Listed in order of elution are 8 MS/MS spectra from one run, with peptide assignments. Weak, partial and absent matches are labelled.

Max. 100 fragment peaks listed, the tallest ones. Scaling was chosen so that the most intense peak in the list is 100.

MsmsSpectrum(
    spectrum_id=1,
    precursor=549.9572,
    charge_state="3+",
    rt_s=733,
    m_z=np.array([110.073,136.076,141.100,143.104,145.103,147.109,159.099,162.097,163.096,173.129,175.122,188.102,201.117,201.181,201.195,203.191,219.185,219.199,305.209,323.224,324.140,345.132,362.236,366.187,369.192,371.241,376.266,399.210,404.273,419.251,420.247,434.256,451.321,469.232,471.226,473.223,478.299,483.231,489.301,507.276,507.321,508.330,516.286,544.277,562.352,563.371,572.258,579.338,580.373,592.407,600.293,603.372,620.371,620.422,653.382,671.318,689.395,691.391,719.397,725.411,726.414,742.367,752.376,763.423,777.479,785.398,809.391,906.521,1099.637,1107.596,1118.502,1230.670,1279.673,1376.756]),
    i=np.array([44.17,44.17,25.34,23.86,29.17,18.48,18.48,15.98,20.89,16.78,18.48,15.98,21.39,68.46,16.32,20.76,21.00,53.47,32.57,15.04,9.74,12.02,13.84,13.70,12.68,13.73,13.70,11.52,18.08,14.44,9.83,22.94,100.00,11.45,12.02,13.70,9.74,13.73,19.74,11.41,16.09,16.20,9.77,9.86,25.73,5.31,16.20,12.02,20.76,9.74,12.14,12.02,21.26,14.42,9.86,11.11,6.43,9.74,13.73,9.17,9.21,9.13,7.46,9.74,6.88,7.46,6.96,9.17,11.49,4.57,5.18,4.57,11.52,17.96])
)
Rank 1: not identified

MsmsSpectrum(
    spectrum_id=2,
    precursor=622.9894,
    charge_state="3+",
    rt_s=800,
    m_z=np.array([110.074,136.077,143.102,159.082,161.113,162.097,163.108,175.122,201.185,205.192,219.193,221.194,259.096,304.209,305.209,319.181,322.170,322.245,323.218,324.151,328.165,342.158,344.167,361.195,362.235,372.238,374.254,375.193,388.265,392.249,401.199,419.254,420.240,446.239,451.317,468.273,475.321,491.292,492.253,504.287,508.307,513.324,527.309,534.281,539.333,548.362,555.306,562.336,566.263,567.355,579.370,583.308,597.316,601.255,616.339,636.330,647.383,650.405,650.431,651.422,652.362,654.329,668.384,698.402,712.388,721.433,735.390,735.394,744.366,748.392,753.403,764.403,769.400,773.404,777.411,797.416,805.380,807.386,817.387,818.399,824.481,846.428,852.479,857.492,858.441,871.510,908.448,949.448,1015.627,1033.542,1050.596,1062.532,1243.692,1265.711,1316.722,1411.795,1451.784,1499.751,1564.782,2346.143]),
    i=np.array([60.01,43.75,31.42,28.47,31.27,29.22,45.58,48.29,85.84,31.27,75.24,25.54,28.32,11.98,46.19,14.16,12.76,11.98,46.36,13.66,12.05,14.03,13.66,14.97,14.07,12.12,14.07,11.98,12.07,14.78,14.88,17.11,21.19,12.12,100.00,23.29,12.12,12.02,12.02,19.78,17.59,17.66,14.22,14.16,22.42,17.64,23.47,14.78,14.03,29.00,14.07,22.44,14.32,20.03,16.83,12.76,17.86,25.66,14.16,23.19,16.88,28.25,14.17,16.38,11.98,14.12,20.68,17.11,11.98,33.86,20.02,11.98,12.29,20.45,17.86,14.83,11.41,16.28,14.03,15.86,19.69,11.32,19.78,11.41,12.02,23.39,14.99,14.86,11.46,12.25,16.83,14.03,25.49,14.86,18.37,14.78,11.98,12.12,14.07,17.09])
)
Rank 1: [iTRAQ8plex]-VYTVGPEYAHAEAR
Estimated confidence: 0.50
What each peak is: H immonium = 110.074; Y immonium = 136.077; y1 = 175.122; y3 = 375.193; y4 = 446.239; y5-NH3 = 566.263; b2 = 567.355; y6-H2O = 636.330; y6 = 654.329; b3 = 668.384; y7 = 817.387; b5 = 824.481; b7 = 1050.596

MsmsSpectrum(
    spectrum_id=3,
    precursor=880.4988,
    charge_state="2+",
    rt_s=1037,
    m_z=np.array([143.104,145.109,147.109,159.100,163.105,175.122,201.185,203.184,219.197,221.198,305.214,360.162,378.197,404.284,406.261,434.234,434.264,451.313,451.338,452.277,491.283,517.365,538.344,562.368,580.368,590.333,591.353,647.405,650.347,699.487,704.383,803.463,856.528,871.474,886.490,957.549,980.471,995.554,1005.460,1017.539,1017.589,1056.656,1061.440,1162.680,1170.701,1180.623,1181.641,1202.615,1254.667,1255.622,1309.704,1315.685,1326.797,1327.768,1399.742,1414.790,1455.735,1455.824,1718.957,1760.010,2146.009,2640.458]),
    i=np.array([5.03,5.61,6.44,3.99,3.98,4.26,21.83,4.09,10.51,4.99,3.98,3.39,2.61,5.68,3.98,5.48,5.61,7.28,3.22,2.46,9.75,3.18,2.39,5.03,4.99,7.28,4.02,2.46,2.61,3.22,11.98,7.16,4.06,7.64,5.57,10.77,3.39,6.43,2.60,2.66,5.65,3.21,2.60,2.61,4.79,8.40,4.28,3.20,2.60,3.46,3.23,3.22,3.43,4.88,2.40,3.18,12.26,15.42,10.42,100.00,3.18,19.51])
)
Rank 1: [iTRAQ8plex]-EGVNVTLYEK[iTRAQ8plex]
Estimated confidence: 0.90
Elemental formula: C65[13C]14H130N18[15N]2O24 | Mass error: -8.3 ppm | Bonds covered: 8 of 9 | Order not shown by the fragments: V3-N4
What each peak is: intact tag = 305.214; a1 = 406.261; b1 = 434.264; y1 = 451.313; b2 = 491.283; y2 = 580.368; b4 = 704.383; b5 = 803.463; y4 = 856.528; b6-H2O = 886.490; y5 = 957.549; b7 = 1017.589; b9 = 1309.704; precursor = 1760.010

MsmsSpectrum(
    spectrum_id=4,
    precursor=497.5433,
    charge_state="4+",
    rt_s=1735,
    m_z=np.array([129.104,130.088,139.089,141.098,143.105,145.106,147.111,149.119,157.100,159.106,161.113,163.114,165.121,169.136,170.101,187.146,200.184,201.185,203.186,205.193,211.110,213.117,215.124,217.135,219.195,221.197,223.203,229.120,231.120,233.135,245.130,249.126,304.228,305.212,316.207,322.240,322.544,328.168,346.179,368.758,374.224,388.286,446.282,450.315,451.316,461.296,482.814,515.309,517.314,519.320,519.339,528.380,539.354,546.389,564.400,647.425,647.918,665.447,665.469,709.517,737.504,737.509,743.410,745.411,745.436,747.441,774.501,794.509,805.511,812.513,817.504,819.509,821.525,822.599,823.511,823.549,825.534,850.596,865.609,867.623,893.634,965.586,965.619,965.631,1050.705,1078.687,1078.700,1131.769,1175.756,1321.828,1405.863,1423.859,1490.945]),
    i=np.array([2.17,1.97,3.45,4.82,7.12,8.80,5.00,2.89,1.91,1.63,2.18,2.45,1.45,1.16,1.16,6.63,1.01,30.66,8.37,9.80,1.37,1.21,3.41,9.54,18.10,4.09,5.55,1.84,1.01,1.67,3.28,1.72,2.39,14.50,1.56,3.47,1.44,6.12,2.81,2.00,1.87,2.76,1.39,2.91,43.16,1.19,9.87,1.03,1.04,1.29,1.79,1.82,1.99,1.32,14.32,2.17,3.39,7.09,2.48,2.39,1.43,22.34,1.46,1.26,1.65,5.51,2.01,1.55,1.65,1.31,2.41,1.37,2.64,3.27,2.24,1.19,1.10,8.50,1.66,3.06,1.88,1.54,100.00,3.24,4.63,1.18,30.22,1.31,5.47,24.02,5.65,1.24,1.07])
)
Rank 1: unidentified

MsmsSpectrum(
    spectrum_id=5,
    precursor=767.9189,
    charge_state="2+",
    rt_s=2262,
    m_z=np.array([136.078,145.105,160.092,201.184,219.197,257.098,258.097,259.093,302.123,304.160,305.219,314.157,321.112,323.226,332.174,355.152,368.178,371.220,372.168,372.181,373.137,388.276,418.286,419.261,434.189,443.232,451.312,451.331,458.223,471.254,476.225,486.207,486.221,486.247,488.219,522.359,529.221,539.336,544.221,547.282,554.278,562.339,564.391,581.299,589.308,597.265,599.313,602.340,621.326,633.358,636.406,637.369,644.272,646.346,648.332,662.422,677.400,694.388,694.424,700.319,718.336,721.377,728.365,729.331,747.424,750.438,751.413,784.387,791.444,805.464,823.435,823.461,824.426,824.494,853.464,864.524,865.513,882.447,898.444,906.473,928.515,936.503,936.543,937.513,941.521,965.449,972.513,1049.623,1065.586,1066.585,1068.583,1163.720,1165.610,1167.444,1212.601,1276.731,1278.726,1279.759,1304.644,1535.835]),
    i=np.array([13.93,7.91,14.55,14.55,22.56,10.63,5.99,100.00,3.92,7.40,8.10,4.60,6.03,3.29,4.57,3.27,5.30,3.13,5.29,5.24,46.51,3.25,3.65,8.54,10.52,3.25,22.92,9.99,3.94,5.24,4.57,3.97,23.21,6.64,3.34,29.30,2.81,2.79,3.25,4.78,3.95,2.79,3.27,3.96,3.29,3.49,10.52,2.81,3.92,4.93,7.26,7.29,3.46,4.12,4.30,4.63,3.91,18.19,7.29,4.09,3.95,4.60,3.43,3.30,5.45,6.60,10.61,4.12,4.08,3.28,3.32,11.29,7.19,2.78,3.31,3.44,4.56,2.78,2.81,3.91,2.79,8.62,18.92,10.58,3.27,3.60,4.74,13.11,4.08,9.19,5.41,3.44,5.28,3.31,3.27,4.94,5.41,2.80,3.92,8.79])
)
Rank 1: no peptide assigned

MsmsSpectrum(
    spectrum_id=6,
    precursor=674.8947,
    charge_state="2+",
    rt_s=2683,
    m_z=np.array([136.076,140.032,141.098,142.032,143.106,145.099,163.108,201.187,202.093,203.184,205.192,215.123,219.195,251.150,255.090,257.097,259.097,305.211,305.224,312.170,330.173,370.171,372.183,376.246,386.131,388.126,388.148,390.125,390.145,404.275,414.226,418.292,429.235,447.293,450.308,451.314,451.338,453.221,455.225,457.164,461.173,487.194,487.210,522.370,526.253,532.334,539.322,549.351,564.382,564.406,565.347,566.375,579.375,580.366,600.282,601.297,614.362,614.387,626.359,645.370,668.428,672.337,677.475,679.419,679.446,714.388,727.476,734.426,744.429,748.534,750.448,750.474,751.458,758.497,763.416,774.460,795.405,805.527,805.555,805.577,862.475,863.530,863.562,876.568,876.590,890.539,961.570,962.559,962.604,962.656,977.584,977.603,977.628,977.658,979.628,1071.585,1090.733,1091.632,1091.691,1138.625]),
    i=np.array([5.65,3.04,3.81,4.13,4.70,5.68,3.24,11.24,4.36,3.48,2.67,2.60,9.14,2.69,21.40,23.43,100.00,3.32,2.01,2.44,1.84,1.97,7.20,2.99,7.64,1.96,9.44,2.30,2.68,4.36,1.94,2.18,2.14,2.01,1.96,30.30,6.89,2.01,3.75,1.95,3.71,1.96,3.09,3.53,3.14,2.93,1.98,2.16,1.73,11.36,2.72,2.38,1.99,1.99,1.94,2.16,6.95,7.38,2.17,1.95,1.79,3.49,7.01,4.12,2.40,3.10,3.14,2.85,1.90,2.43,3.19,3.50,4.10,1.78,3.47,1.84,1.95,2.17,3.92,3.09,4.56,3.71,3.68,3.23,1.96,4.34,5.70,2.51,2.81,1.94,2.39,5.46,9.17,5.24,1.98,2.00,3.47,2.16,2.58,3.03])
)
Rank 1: none found

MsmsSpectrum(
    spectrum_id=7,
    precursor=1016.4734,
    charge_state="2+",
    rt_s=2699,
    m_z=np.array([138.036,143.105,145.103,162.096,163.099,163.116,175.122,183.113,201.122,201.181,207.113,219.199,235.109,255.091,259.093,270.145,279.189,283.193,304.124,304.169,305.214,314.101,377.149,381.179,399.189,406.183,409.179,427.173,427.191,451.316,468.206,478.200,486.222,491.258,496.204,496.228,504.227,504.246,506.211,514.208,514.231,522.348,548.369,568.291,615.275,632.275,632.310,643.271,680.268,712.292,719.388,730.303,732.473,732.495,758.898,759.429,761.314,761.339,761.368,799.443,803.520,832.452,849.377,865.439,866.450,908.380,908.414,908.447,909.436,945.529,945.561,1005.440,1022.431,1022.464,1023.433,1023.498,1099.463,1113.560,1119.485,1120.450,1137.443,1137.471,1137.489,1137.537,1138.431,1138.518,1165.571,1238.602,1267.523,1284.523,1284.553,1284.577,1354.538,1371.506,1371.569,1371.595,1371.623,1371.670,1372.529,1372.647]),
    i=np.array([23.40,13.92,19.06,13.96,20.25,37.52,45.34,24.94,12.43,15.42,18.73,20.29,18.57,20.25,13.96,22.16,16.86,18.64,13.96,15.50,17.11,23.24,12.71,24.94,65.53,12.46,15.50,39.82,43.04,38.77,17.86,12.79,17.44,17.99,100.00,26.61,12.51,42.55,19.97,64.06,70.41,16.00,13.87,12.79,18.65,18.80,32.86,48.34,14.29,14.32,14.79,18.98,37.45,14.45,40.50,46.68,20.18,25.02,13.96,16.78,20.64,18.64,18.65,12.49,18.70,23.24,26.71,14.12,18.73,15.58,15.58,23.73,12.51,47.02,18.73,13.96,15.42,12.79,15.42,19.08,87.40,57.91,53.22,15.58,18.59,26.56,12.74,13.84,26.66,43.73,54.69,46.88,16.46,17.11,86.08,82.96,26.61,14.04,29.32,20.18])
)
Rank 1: unassigned

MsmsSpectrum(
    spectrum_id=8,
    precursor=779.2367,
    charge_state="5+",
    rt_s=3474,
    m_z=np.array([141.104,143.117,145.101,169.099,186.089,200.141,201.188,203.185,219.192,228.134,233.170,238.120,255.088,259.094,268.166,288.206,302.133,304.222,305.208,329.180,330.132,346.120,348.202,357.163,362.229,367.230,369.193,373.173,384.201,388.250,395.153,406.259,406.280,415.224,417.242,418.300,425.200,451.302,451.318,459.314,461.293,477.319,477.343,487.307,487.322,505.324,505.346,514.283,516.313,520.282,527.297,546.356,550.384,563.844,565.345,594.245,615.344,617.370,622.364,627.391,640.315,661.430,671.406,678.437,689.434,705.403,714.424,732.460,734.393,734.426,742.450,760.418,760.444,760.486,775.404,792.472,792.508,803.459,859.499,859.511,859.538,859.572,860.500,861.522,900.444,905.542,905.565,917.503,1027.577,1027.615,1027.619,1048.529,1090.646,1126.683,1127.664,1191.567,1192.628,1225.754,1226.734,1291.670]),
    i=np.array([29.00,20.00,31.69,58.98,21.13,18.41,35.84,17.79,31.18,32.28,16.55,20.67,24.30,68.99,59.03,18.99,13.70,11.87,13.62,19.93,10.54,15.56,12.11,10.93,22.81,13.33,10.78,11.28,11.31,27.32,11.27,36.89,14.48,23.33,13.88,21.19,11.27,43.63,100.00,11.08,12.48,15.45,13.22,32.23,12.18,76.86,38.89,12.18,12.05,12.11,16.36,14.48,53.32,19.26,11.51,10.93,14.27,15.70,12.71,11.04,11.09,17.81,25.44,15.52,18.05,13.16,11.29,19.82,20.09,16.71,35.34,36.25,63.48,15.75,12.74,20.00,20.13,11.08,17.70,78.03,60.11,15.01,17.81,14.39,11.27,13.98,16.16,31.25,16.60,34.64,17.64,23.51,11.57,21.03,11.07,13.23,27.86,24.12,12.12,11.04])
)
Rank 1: no peptide assigned

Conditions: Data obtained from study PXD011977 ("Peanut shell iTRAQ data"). Taxonomy: Arachis hypogaea. Experimental condition: run type: fraction series; material: shell; extract: high-pH reversed-phase peptide fraction; itraq channels: mixed treatment conditions. Digestion protease: trypsin. The data come from TripleTOF 5600.